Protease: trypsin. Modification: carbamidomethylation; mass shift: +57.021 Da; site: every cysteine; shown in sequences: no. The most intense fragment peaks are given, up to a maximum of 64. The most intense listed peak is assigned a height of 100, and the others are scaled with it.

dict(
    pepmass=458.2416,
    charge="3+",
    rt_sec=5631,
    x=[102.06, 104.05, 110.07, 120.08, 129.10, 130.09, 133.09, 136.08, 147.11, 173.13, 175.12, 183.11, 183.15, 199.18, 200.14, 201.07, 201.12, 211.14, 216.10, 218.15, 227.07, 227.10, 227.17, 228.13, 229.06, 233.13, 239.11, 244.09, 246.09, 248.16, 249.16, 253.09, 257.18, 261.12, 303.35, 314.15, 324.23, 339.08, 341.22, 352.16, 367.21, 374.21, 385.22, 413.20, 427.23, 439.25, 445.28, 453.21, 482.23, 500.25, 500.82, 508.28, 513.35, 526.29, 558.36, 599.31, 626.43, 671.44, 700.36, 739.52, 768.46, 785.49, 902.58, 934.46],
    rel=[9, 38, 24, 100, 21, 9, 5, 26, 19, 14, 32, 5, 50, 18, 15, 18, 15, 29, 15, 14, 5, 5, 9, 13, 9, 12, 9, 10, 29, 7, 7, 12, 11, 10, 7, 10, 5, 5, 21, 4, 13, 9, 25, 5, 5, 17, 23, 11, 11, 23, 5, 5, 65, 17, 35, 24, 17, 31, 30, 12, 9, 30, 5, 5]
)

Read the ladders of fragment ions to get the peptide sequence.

The 3+ precursor ion, m/z 458.2416, has neutral mass 1371.703 Da.

Series: y; read from: C-terminus; start: water plus a proton (19.018):
y1 147.11: +128.09 = K
y2 248.16: +101.05 = T
y3 385.22: +137.06 = H
y4 500.25: +115.03 = D
y5 599.31: +99.06 = V
y6 700.36: +101.05 = T
y8 934.46: +234.10 = a mass that would fit A + Y, or F + S, or H + P
Going from the last y ion to the whole peptide (MH+): 438.25 = an unassigned stretch

b series | from N-terminus | start H+ (1.007):
b2 211.14: +210.13 = a mass that would fit L/I + P
b3 324.23: +113.09 = L/I
b4 439.25: +115.02 = D
b5 526.29: +87.04 = S

Joining the ladders at b 526.29 and y 700.36: 147.07 = F

Sequence with mass gaps: [210.13 Da]LDSFTVDHTK. Mass does not tell L from I, so L stands for either.

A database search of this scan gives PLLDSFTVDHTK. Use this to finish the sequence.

The gap of 210.13 is PL, calculated 210.137.
Whole peptide: calculated 1371.703 Da, measured 1371.703.

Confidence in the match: firm, 99%
Assigned peaks:
- 110.07: imm(H)
- 120.08: imm(F)
- 129.10: y(1)-H2O
- 130.09: y(1)-NH3
- 147.11: y(1)
- 183.15: a(2)
- 211.14: b(2)
- 248.16: y(2)
- 324.23: b(3)
- 352.16: int VDH
- 367.21: y(3)-H2O
- 385.22: y(3)
- 439.25: b(4)
- 453.21: int TVDH
- 482.23: y(4)-H2O
- 500.25: y(4)
- 508.28: b(5)-H2O
- 526.29: b(5)
- 599.31: y(5)
- 700.36: y(6)
- 934.46: y(8)